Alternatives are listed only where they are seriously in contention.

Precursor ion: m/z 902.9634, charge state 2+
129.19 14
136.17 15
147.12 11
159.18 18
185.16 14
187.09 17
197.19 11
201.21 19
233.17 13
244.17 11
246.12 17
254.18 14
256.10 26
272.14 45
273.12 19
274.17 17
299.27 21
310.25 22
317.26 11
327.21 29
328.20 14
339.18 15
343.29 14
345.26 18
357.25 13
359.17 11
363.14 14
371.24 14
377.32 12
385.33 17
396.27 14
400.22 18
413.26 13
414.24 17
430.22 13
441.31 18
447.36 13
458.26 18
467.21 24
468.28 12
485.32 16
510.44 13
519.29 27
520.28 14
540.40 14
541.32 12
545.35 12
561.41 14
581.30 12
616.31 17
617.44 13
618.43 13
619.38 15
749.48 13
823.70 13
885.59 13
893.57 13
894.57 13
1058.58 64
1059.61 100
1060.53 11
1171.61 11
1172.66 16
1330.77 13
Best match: ADSAMSALPVLMVTAEAK [confident, 99%]
Formula: C77H133N19O26S2; Calculated monoisotopic mass: 1803.9111 Da; Precursor mass error: +0.7 ppm; Share of listed intensity explained: 27%; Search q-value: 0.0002; Observed mass: 1803.912 Da; Stretches of unproven order: A1-D2, S3-A4, M5-A7, P9-L11, M12-V13, T14-A17
Ions assigned: y(1) 147.12 | a(2) 159.18 | b(2) 187.09 | a(3) 246.12 | b(3)-H2O 256.10 | b(4)-H2O 327.21 | b(4) 345.26 | y(4)-H2O 400.22 | b(5)-H2O 458.26 | y(5) 519.29 | b(7)-H2O 616.31 | y(7) 749.48 | y(10) 1058.58 | y(11) 1171.61

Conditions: Sample: Salmonella phage SPN3US. Sample conditions: material: cells; medium: M9CA medium with glucose. The sample was digested using trypsin. The data come from Orbitrap Fusion Lumos. Fragment masses are of low resolution, good to about 0.5 m/z.